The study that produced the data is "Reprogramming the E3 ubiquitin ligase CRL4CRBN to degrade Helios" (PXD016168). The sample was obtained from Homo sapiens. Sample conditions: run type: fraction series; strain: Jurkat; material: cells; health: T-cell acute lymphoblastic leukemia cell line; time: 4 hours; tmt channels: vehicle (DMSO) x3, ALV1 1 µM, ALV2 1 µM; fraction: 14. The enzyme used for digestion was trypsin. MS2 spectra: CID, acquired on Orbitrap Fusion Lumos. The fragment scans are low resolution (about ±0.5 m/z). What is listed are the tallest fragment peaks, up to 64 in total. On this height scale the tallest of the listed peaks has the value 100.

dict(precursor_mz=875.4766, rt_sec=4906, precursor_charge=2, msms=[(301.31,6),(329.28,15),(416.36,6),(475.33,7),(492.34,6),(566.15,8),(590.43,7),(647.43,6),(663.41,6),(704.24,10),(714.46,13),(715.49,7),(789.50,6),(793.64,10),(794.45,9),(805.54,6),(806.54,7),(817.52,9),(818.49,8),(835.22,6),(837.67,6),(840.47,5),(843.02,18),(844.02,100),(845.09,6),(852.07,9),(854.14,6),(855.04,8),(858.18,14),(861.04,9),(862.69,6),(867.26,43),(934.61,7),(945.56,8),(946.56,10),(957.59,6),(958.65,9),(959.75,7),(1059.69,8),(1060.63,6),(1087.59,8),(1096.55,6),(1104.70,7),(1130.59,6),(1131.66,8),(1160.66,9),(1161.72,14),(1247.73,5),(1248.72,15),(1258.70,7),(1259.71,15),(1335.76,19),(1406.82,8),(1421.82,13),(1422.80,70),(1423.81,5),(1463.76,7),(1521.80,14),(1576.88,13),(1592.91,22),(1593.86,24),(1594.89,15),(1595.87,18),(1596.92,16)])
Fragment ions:
  492.34 y4
  805.54 y7
  1160.66 y11
  1247.73 y12
  1421.82 y14
  329.28 b1
  416.36 b2
  590.43 b4
  647.43 b5
  704.24 b6
  817.52 b7
  945.56 b8
  1059.69 b9
  1130.59 b10
  1258.70 b11
  301.31 a1
  789.50 a7
  1060.63 b9 iso1
Candidates, best first: {"(tmt)-VSSSGGLQNAQFGIR": 0.99}
Share of listed intensity explained: 17% | Bonds covered: 11 of 14 | Protein match: N-acetylglucosamine-1-phosphodiester alpha-N-acetylglucosaminidase (NAGPA, Q9UK23) | Precursor neutral mass: 1748.939 Da | Residues whose order the peaks leave open: F12-R15